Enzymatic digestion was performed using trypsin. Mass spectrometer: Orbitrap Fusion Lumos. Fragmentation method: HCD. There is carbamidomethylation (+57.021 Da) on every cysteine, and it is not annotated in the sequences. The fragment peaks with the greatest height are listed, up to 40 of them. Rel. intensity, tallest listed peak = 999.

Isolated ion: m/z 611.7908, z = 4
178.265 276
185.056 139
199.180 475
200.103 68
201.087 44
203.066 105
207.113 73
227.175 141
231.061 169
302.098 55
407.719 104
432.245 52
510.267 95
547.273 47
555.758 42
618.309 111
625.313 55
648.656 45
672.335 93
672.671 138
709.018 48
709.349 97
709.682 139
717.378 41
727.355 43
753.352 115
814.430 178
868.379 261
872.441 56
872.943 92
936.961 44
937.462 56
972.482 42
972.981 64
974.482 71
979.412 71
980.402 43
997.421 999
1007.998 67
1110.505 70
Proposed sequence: DDAQAAEAEASKKDEAPVADGVEK - 90%
Mods: none
Theoretical neutral mass: 2443.1351 Da
Precursor mass error: -0.4 ppm
Explained intensity: 32%
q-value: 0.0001
Protein match: Neuromodulin (GAP43, A0A8I5N5I7)
Location: 92-115
Neutral mass: 2443.134 Da
Peak identities:
- 814.43: y8
- 231.06: b2
- 672.67: y20 3+ isotope
- 618.31: y6
- 203.07: a2
- 407.72: y8 2+
- 672.34: y20 3+
- 872.94: y17 2+ isotope
- 1008.00: y20 2+
- 972.98: y19 2+ isotope
- 872.44: y17 2+
- 937.46: y18 2+ isotope
- 302.10: b3
- 432.25: y4
- 547.27: y5
- 648.66: y19 3+
- 936.96: y18 2+
- 972.48: y19 2+
- 717.38: y7
Probable second peptide in the scan: LIEDNEYTAR, 2+, precursor 612.30. Ions: b2 227.18, y4 510.27, y6 753.35, y7 868.38, y8 997.42, y9 1110.51